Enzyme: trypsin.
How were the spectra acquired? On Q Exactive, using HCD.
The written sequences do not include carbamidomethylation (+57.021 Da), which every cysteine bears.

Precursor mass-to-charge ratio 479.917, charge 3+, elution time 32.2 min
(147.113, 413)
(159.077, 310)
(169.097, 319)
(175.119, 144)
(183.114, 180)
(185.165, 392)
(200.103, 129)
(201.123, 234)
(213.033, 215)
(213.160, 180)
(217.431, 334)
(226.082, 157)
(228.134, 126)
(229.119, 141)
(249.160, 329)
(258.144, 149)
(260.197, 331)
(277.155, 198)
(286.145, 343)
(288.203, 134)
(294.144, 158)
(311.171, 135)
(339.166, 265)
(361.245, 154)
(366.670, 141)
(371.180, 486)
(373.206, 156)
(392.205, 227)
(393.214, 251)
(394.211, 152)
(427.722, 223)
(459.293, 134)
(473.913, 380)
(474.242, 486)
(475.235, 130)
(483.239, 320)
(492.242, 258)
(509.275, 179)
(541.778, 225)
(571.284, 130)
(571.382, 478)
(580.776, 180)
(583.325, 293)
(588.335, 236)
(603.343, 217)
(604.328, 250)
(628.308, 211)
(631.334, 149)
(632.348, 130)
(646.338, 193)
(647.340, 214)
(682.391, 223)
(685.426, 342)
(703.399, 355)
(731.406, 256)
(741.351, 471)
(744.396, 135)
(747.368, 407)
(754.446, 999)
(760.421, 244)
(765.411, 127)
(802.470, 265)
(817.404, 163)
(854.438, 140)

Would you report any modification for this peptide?
Negative.

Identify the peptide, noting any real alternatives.
QNLVEAHQEELK 0.99

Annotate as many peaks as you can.
- y1, 147.113
- y2, 260.197
- y5, 646.338
- y6++, 392.205
- y7, 854.438
- y7++, 427.722
- y8++, 492.242
- y9++, 541.778
- y8-H2O++, 483.239
- b2-NH3, 226.082
- b3-NH3, 339.166
- b10-H2O++, 580.776
- precursor-H2O+++, 473.913
- precursor-NH3+++, 474.242

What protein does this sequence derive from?
Pericentrin (PCNT, E1BKZ0), residues 569 to 580.